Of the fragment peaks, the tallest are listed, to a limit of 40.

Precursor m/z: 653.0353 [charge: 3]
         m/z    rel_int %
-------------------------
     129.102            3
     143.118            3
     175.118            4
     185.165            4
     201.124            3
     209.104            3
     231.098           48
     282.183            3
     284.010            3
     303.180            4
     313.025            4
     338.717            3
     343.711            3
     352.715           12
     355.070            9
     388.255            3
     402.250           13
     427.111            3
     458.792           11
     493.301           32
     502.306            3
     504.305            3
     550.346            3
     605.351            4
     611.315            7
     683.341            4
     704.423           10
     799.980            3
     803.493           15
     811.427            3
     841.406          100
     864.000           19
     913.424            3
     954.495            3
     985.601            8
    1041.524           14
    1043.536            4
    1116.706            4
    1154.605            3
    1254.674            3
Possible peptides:
  RPLHTVVLSLPERVEPD 0.99
Formula: C87H145N25O26 | Matched intensity: 84% | Cleavages seen: 8 of 16 | Species: Homo sapiens | Stretches of unproven order: R1-H4, P11-E15, P16-D17
Ion assignments: b3-H2O²⁺ at 175.118; internal TV at 201.124; y2 at 231.098; b5²⁺ at 303.180; b6-H2O²⁺ at 343.711; b6²⁺ at 352.715; b7²⁺ at 402.250; b8²⁺ at 458.792; b9-H2O²⁺ at 493.301; b9²⁺ at 502.306; b4 at 504.305; b5 at 605.351; internal PERVE at 611.315; b6 at 704.423; b7 at 803.493; y7 at 841.406; b15²⁺ at 864.000; y8 at 954.495; b9-H2O at 985.601; y9 at 1041.524; b10 at 1116.706; y10 at 1154.605

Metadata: The sample derives from Homo sapiens. Note that fragmentation was by HCD.